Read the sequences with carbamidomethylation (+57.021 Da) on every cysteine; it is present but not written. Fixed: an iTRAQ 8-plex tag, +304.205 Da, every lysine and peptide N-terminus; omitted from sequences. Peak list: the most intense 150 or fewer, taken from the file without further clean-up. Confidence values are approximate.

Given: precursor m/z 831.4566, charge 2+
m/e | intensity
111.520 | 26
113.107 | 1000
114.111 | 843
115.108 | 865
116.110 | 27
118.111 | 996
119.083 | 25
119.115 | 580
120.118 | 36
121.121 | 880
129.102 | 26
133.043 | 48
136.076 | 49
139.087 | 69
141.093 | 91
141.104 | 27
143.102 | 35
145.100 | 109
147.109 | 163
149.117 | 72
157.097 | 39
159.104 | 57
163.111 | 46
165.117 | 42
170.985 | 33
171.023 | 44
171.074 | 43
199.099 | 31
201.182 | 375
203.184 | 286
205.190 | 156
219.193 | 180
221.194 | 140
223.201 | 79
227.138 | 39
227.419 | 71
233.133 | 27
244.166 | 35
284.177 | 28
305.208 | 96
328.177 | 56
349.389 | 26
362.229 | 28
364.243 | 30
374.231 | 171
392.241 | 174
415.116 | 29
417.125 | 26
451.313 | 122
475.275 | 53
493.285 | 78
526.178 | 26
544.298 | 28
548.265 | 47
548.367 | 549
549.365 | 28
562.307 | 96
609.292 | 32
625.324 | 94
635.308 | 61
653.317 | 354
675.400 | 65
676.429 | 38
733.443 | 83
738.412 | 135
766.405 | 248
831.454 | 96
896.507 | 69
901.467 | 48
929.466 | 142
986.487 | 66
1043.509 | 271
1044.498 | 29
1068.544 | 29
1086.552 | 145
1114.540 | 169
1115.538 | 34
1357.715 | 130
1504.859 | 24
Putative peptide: STCIYGGAPK
Match confidence: very high
Calculated monoisotopic mass: 1660.9068 Da; Intensity explained: 71%; Cleavages seen: 9 of 9; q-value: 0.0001; Neutral mass: 1660.899 Da; Order taken from the database: none
Assigned peaks:
  451.31 y1+
  548.37 y2+
  676.43 y4+
  733.44 y5+
  896.51 y6+
  392.24 b1+
  493.29 b2+
  653.32 b3+
  766.41 b4+
  929.47 b5+
  986.49 b6+
  1043.51 b7+
  1114.54 b8+
  475.28 b2-H2O+
  635.31 b3-H2O+
  364.24 a1+
  625.32 a3+
  901.47 a5+
  1086.55 a8+
  831.45 prec++
  133.04 immonium C(cam)
  136.08 immonium Y
  305.21 whole tag
  113.11 reporter
  114.11 reporter
  115.11 reporter
  116.11 reporter
  118.11 reporter
  119.12 reporter
  120.12 reporter
  121.12 reporter
  549.37 y2+ isotope
  1115.54 b8+ isotope

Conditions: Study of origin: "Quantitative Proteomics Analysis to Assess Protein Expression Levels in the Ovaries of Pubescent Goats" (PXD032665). Species: Capra hircus. For digestion, trypsin was used. Acquired on Q Exactive HF.